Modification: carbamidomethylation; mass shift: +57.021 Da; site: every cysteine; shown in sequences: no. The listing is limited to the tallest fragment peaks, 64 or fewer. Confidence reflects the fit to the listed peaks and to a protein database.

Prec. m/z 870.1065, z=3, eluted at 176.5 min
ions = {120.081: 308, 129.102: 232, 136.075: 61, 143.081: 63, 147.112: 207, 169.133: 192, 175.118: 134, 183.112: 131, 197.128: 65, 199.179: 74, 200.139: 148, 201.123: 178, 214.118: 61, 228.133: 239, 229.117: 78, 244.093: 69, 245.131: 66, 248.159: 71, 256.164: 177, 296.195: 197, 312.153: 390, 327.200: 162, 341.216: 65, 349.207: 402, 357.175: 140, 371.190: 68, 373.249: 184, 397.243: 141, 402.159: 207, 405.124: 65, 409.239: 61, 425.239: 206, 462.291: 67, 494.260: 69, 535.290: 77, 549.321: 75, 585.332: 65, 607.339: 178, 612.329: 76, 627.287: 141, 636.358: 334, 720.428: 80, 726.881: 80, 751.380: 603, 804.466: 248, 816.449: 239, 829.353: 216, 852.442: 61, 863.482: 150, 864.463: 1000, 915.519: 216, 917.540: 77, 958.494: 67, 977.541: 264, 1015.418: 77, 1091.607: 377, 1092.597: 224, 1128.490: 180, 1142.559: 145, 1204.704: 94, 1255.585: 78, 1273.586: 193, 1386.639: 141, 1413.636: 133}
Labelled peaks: y1-H2O 129.102; y1 147.112; int(PV-CO) 169.133; b2-H2O 183.112; int(PV) 197.128; int(LN-CO) 200.139; b2 201.123; int(LN) 228.133; int(DI) 229.117; int(ML) 245.131; y2 248.159; b3-H2O 296.195; int(PVD) 312.153; int(LNI) 341.216; y3 349.207; int(SIPV) 397.243; int(SDSD) 405.124; int(IPVD) 425.239; y4 462.291; y5 549.321; b6-H2O 607.339; y6 636.358; b7-H2O 720.428; y7 751.380; y8 864.463; y9 977.541; b11 1142.559; b12-H2O 1255.585; b12 1273.586; b13-H2O 1386.639
Candidate: ISIPVDISDSDMMLNIIN[+0.9840]SSITTK 99%
Monoisotopic mass: 2607.3023 Da | Intensity explained: 57% | Observed mass: 2607.298 Da

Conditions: Organism(s): Homo sapiens. The sample: run type: fraction series; strain: HEK293; material: cells; dose: 1 mg peptide; fraction: 01. Digestion: trypsin. Tandem mass spectra were obtained by HCD.